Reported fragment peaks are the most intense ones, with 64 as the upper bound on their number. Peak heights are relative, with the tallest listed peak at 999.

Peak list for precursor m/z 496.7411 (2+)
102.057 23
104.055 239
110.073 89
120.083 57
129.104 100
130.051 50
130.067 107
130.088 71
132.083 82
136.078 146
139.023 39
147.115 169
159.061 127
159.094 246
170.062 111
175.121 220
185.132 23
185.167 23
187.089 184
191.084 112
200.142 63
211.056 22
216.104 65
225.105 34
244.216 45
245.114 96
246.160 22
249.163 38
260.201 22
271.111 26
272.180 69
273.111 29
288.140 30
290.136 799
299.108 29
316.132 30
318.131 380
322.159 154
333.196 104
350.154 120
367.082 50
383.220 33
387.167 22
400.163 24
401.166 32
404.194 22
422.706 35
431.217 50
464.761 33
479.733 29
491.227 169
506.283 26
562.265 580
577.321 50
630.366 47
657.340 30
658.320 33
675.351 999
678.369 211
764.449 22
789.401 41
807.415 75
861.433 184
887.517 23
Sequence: MWLASNDR (prob. 99%)
Modified residues: none; Monoisotopic mass: 991.4546 Da; Precursor error: +13.2 ppm; Bond coverage: 6 of 7; Residues the ladder does not order: N6-D7
Peak assignments: Imm-M 104.055 | Imm-W 159.094 | y1 175.121 | internal LA 185.132 | a2 290.136 | b2 318.131 | y3-NH3 387.167 | y3 404.194 | y7-NH3++ 422.706 | b3 431.217 | y4 491.227 | y5 562.265 | y6-H2O 657.340 | y6-NH3 658.320 | y6 675.351 | y7 861.433

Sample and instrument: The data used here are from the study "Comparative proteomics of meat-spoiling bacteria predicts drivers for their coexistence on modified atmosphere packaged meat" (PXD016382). Proteolysis was carried out with trypsin. Acquired on Q Exactive HF-X with HCD.